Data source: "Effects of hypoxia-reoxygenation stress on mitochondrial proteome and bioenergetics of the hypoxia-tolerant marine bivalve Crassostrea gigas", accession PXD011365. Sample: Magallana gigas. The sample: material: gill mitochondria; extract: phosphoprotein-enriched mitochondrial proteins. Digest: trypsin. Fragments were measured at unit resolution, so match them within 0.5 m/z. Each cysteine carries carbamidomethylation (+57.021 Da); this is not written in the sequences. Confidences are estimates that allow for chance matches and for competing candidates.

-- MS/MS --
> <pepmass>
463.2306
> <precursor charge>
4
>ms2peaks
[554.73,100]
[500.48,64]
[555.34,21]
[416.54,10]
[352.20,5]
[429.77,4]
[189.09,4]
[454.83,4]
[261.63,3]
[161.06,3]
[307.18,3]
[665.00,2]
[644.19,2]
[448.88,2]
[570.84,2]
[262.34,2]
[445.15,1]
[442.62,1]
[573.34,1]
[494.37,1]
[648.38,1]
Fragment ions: a2 161.06, b2 189.09, y4++ 261.63, b3 352.20, y11+++ 429.77, y13+++ 500.48, y14+++ 554.73, b12++ 665.00
Match: GMYPDPARPDIDLRPH
How sure: 0.90
Not ruled out: -
Modified residues: none
Monoisotopic mass: 1848.8941 Da
Precursor mass error: -0.4 ppm
Intensity explained: 78%
Cleavages seen: 4 of 15
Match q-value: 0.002
Neutral mass: 1848.893 Da
Residues the ladder does not order: G1-M2, P4-D5, P6-D12, L13-H16